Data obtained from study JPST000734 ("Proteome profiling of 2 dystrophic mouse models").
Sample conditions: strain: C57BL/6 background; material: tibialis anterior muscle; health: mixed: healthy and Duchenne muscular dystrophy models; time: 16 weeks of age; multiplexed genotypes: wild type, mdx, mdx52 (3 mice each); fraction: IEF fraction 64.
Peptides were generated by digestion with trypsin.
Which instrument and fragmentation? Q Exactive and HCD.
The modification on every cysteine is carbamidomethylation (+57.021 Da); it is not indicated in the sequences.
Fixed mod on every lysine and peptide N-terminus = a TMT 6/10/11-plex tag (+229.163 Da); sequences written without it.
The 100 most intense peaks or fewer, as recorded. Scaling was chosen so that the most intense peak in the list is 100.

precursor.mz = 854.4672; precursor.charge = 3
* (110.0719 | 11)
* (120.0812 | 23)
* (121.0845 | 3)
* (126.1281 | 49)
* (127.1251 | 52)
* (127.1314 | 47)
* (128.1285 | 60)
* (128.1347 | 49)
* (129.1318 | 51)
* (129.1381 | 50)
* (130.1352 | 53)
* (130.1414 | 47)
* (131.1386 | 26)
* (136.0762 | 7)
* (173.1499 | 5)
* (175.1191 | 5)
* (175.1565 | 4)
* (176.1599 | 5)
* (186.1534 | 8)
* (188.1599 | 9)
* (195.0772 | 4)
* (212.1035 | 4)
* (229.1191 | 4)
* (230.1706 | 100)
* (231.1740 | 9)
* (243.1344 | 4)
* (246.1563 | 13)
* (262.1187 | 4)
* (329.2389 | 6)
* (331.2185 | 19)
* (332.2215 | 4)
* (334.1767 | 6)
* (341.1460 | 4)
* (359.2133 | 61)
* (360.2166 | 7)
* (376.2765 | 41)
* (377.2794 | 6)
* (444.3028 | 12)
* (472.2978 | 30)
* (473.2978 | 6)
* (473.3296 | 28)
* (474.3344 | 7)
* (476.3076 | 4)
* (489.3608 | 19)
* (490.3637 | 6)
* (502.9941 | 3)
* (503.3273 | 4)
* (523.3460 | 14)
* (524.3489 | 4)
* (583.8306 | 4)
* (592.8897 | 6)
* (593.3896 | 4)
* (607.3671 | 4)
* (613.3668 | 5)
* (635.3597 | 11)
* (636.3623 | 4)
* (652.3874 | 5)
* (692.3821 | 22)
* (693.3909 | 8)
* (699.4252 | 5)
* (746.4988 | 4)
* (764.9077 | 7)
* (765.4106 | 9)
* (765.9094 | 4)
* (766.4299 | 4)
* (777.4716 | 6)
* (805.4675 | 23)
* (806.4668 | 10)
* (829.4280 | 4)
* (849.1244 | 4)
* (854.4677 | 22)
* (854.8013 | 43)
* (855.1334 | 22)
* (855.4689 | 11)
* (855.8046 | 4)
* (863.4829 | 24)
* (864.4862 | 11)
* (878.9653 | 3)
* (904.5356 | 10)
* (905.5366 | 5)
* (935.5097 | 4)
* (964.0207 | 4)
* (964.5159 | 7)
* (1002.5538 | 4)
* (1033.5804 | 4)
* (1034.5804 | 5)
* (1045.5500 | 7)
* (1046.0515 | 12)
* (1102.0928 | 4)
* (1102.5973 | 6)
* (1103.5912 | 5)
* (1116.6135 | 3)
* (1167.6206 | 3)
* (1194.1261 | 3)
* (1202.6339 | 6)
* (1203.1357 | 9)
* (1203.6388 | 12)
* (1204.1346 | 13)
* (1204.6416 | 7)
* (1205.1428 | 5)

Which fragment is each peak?
y(1) +K: 376.2765
y(2) +F: 523.3460
y(3) +E: 652.3874
y(4) +N: 766.4299
y(5) +P: 863.4829
y(7)^2+ +FR: 583.8306
y(10)^2+ +TFN: 764.9077
y(11)^2+ +E: 829.4280
y(12)^2+ +V: 878.9653
y(13)^2+ +L: 935.5097
y(14)^2+ +G: 964.0207
y(15)^2+ +Y: 1045.5500
y(16)^2+ +I: 1102.0928
b(1) +E: 359.2133
b(2) +I: 472.2978
b(3) +Y: 635.3597
b(4) +G: 692.3821
b(5) +L: 805.4675
b(6) +V: 904.5356
b(7) +E: 1033.5804
y(6)-17: 1002.5538
b(8)-18: 1116.6135
a(1): 331.2185
a(2): 444.3028
a(3): 607.3671
a(5): 777.4716
precursor^3+: 854.4677
internal PN: 212.1035
internal VE: 229.1191
internal FN: 262.1187
internal IYG: 334.1767
internal PNE: 341.1460
immonium F: 120.0812
immonium Y: 136.0762
tag ion: 230.1706
reporter ion: 126.1281
reporter ion: 127.1251
reporter ion: 127.1314
reporter ion: 128.1285
reporter ion: 128.1347
reporter ion: 129.1318
reporter ion: 129.1381
reporter ion: 130.1352
reporter ion: 130.1414
reporter ion: 131.1386
immonium F isotope: 121.0845
tag ion isotope: 231.1740
a(1) isotope: 332.2215
b(1) isotope: 360.2166
y(1) isotope: 377.2794
b(2) isotope: 473.2978
y(2) isotope: 524.3489
b(3) isotope: 636.3623
b(4) isotope: 693.3909
y(10)^2+ isotope: 765.4106
y(10)^2+ 2nd isotope: 765.9094
b(5) isotope: 806.4668
precursor^3+ isotope: 854.8013
precursor^3+ 2nd isotope: 855.1334
precursor^3+ 3rd isotope: 855.4689
y(5) isotope: 864.4862
b(6) isotope: 905.5366
y(14)^2+ isotope: 964.5159
b(7) isotope: 1034.5804
y(15)^2+ isotope: 1046.0515
y(16)^2+ isotope: 1102.5973

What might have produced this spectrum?
EIYGLVETFNFRPNEFK (confidence 99%)

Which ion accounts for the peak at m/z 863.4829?
The ion y(5) gives the peak at m/z 863.4829; it corresponds to the last 5 residues (PNEFK), charge 1+.

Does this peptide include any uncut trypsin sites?
Missed sites: 0.

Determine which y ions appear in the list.
y1, y2, y3, y4, y5, y7, y10, y11, y12, y13, y14, y15 and y16.

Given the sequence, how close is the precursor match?
+2.6 ppm, based on a calculated m/z of 854.4650.